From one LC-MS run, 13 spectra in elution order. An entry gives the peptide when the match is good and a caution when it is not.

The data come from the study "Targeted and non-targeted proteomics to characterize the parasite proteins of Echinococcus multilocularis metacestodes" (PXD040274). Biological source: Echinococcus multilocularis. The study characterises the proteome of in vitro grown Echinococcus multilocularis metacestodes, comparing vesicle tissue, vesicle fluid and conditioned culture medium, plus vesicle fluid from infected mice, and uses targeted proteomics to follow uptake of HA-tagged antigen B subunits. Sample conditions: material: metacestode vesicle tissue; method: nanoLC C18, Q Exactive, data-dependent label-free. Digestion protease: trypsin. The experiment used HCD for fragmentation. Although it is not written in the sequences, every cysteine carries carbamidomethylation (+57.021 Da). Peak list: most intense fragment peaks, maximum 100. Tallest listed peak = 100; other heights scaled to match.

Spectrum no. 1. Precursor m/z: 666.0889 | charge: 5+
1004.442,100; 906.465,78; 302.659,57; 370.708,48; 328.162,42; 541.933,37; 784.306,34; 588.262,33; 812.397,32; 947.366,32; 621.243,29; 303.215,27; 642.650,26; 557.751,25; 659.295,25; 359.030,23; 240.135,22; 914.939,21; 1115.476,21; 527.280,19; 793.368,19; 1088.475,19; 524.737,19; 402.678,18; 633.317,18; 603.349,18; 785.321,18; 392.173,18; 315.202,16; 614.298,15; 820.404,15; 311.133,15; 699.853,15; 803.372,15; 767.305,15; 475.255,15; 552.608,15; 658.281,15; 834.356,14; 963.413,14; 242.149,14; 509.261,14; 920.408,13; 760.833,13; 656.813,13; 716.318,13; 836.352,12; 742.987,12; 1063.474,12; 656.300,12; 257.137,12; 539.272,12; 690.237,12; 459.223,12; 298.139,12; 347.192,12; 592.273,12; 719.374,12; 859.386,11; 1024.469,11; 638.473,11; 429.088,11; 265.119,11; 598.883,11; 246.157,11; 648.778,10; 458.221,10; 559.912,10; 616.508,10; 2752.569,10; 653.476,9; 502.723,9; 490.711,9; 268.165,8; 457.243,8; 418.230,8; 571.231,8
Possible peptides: no reliable match

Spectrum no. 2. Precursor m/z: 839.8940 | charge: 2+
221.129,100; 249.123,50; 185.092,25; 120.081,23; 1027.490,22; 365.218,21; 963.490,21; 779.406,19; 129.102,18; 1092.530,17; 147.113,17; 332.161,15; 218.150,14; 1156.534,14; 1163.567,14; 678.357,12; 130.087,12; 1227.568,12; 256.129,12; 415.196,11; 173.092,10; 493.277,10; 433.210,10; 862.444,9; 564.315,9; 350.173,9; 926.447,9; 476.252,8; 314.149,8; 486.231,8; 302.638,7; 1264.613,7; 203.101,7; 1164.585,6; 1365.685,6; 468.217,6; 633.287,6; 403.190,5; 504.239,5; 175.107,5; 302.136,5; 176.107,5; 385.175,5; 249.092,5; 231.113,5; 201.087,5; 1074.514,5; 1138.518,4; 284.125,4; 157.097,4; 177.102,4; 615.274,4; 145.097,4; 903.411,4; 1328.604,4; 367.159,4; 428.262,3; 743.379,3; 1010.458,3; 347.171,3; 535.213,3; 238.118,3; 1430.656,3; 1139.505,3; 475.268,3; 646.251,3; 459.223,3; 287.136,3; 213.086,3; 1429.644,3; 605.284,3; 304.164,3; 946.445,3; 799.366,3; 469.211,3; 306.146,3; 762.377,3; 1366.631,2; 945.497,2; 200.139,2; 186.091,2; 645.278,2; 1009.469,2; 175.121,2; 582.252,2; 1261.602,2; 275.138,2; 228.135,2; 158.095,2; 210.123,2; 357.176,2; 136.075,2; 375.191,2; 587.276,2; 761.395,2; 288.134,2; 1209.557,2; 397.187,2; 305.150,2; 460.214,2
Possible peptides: unidentified

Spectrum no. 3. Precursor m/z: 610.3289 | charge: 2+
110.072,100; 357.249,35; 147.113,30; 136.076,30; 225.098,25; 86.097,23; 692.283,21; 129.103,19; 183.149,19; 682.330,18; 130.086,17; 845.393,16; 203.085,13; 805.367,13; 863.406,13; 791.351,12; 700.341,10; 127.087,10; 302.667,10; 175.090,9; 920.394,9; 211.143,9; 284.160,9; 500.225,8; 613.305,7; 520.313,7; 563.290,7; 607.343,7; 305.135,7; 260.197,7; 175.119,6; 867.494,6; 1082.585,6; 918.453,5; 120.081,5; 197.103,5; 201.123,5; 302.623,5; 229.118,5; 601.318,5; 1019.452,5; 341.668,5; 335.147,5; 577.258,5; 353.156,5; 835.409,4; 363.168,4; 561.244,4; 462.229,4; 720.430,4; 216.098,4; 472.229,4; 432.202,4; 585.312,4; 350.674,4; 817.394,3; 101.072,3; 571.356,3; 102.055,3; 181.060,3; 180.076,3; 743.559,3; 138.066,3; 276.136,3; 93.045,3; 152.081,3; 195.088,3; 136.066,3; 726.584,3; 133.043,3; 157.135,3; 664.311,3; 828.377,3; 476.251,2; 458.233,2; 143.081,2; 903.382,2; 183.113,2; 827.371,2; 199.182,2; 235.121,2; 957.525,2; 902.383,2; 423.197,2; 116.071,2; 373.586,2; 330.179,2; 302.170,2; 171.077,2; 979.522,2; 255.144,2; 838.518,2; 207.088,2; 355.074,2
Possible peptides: no confident match
A peptide near this m/z would explain some peaks: AMVEVMECPR (2+), giving y1 175.12, b2 203.09, y3 432.20, y4 561.24, y5 692.28, y6 791.35, y7 920.39

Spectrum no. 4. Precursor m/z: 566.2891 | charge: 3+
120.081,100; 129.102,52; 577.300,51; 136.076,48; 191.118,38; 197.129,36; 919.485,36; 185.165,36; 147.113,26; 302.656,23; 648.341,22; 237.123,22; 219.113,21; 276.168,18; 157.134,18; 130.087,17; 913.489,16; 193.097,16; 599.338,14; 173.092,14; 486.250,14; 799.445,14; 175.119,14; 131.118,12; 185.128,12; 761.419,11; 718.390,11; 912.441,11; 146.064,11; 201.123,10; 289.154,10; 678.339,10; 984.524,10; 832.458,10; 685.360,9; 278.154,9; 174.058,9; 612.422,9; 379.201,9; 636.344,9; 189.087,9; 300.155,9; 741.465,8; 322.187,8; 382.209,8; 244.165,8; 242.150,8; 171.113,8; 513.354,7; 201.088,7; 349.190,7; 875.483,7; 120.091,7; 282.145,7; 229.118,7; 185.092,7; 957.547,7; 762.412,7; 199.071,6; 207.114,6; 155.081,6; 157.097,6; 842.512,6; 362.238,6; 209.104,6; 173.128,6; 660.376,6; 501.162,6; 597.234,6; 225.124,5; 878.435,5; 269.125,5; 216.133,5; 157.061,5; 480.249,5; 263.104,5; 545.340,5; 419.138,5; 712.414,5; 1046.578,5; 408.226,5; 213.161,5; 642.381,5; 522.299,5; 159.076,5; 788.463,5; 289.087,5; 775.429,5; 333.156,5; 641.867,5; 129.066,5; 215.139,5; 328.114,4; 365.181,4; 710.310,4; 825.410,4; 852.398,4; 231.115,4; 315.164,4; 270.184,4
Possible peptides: not identified
A peptide near this m/z would explain some peaks: FANSLLHAMK (2+), giving y1 147.11, b2 219.11, y2 278.15, b3 333.16, y3 349.19, y4 486.25, y6 712.41, y7 799.45, y8 913.49, y9 984.52

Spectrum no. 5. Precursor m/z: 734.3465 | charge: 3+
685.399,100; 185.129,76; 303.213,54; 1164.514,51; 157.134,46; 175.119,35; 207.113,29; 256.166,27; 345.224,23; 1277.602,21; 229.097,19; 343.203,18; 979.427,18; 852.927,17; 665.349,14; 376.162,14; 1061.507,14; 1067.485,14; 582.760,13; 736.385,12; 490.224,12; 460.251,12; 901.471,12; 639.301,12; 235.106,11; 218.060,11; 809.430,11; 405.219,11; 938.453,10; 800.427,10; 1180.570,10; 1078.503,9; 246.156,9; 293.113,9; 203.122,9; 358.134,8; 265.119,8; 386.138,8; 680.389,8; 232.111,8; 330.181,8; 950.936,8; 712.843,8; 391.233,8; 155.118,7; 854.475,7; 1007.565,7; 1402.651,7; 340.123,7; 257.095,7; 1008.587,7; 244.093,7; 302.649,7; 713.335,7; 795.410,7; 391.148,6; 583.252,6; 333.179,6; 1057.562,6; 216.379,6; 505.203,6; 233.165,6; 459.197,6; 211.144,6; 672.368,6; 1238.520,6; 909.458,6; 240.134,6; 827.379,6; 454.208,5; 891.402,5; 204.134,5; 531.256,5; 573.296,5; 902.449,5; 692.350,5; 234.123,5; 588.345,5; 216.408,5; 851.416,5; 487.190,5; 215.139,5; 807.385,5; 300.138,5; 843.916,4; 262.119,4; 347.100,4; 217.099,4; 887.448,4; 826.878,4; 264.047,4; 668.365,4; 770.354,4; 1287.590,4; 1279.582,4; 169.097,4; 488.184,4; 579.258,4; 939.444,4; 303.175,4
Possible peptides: unassigned

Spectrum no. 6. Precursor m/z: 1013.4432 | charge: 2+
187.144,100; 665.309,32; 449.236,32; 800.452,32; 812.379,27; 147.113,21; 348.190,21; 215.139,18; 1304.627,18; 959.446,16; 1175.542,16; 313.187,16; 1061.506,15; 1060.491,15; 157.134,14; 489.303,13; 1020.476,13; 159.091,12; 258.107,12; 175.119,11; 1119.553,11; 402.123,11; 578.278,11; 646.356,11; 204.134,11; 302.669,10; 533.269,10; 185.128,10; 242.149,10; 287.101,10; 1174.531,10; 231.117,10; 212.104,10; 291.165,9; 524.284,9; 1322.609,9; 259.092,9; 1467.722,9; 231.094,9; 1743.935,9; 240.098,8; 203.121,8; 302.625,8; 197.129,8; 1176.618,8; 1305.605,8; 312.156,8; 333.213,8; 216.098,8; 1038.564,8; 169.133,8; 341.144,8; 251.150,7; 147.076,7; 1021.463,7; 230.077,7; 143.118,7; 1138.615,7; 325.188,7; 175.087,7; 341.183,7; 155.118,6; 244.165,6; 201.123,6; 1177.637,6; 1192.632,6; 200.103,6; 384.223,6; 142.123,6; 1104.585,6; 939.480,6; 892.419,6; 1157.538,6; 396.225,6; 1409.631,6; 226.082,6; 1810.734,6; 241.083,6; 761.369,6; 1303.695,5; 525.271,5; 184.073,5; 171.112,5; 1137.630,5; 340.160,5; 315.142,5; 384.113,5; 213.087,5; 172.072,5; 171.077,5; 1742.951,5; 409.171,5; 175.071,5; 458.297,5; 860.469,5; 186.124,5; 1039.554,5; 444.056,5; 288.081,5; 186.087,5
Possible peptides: no peptide assigned

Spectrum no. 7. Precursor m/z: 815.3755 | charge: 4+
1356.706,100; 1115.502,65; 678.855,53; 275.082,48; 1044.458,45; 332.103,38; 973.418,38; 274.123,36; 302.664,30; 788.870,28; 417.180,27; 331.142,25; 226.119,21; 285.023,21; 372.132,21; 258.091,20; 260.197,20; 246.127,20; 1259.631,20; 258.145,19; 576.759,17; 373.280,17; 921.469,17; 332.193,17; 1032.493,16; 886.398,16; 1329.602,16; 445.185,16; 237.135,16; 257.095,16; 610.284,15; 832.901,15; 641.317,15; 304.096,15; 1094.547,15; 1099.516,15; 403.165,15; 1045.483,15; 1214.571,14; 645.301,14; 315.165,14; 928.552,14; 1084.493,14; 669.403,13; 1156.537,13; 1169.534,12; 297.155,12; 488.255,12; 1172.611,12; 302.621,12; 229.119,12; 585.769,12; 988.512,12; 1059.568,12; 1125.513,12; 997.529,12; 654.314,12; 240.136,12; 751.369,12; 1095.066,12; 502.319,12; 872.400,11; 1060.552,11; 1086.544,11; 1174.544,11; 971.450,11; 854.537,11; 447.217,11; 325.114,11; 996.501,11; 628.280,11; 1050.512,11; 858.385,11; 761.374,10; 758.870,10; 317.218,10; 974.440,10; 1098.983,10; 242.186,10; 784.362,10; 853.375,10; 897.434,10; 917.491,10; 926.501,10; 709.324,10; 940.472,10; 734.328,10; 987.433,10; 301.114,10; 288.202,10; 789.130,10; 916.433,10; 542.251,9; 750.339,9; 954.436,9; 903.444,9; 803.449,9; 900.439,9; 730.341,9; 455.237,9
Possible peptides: unassigned

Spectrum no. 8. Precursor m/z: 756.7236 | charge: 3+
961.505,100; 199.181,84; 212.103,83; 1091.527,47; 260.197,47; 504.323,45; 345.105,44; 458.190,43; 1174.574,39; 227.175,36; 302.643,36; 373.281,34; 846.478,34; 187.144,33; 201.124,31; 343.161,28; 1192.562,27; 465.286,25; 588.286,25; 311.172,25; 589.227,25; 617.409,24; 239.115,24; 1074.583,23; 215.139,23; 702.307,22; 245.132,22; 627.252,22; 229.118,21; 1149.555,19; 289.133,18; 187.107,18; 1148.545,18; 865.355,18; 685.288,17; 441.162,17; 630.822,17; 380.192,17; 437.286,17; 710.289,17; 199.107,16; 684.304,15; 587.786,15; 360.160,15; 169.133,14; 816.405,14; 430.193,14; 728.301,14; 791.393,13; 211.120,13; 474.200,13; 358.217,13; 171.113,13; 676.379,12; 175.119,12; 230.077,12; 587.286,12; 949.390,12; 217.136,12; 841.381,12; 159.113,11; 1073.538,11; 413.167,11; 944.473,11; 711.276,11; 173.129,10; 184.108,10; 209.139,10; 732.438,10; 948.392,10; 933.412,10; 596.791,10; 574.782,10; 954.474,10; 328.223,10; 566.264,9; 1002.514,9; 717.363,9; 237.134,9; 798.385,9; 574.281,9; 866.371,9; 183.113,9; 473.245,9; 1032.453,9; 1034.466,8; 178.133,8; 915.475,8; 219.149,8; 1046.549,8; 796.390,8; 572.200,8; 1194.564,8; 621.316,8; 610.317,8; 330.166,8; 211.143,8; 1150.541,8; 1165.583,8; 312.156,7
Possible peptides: no reliable match

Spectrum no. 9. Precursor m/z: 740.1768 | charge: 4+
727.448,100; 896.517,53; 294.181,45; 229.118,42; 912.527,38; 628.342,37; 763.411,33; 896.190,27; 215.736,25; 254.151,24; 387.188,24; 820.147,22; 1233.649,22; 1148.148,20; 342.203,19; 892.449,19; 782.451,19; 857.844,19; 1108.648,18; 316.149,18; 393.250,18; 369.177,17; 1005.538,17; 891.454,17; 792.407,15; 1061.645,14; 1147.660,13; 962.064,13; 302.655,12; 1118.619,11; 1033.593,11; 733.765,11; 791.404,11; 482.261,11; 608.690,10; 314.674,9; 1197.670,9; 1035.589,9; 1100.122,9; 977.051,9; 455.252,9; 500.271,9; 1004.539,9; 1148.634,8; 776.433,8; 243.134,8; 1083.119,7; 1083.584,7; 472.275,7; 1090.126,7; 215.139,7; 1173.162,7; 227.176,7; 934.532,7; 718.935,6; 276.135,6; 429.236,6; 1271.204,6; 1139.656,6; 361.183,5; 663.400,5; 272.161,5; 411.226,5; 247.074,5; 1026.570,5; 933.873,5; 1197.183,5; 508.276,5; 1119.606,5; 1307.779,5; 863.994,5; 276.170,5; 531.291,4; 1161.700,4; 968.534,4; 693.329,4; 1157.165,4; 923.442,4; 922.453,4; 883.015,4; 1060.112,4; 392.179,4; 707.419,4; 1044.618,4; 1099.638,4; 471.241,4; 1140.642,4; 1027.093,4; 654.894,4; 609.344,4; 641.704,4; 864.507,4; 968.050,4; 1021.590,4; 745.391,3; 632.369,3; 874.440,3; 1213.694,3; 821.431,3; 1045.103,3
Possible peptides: unknown
A peptide near this m/z would explain some peaks: DLYSNVVLSGGSTMYPGIADR (3+), giving b2 229.12, y3 361.18, b3 392.18, y5 531.29, y6 628.34, y7 791.40

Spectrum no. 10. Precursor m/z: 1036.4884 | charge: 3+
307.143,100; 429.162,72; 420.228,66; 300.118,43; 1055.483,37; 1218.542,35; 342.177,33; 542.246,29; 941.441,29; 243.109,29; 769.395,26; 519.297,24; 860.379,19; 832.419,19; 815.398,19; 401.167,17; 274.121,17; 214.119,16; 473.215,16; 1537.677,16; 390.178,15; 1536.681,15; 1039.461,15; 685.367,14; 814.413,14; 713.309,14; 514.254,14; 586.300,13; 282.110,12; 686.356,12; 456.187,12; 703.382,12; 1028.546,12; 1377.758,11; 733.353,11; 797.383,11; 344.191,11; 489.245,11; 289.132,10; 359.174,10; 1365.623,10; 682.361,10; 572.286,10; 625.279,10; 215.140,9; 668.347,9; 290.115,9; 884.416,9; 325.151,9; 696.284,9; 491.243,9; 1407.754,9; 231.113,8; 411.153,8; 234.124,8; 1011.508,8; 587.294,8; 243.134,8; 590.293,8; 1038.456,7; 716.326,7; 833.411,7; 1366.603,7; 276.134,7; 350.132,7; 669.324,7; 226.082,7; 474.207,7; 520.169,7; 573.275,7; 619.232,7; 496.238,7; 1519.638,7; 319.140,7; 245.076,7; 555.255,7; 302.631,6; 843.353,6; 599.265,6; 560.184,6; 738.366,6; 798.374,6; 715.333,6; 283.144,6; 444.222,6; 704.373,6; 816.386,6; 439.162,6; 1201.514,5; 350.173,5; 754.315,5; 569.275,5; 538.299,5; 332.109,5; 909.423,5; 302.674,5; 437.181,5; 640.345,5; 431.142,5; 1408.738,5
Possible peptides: no confident match

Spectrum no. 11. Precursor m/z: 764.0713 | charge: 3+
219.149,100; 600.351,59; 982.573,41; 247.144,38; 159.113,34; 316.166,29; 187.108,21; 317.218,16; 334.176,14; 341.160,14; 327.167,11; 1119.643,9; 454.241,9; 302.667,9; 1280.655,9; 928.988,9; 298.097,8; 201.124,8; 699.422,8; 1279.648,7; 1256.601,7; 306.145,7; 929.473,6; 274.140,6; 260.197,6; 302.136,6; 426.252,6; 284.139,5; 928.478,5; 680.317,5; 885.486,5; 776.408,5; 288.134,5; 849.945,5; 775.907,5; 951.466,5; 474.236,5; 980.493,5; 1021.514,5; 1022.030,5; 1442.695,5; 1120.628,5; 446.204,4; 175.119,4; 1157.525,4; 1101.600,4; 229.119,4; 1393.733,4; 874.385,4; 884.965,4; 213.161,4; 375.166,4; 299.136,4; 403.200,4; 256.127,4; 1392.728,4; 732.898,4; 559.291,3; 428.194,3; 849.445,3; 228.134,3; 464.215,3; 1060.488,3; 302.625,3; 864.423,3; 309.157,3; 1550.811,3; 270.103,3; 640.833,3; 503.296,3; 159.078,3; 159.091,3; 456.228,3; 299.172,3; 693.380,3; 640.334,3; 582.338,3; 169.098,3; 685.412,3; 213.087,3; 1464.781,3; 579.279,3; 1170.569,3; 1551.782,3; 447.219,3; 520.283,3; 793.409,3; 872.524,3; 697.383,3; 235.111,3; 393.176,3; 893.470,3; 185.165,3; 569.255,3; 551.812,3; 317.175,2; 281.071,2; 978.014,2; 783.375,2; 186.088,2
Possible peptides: no confident match

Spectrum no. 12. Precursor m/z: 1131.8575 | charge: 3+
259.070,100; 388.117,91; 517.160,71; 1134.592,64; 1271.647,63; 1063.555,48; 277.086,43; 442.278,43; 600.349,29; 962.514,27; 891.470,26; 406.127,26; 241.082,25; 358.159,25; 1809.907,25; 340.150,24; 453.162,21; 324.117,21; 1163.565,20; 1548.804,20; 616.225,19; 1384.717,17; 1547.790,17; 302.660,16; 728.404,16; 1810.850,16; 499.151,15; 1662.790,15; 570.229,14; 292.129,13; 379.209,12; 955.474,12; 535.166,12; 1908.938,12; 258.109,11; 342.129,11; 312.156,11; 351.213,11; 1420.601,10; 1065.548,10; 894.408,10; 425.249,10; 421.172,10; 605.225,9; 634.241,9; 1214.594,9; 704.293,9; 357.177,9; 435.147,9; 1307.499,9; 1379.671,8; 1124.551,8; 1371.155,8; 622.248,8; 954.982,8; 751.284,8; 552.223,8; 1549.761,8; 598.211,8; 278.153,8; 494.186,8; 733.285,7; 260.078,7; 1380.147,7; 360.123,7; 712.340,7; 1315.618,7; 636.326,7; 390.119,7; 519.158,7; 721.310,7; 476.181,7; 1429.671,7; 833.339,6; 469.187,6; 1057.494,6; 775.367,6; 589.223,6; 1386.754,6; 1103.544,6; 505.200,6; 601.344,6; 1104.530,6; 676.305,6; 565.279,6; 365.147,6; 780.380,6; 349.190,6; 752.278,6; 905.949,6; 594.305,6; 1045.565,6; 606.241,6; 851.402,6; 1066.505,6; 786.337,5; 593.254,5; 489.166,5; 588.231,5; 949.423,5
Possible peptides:
  ALGHWEEAYMDLQTSLKLDYSDDAYEAMK: tentative, 50%
Assigned peaks: {"278.15": "y2", "349.19": "y3", "351.21": "a4", "379.21": "b4", "565.28": "b5", "588.23": "y10-NH3++", "712.34": "y6", "894.41": "b8", "1057.49": "b9", "1307.50": "y11", "1420.60": "y12"}

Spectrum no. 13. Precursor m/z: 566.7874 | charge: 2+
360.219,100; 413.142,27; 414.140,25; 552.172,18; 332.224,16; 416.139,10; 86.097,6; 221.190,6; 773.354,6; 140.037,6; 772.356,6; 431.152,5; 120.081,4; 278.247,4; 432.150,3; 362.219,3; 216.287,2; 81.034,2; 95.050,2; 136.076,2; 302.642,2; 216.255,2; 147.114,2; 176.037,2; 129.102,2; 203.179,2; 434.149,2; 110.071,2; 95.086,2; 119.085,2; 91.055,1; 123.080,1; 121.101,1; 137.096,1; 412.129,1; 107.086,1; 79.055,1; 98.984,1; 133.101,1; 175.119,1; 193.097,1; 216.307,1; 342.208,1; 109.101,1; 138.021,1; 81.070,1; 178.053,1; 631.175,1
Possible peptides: no peptide assigned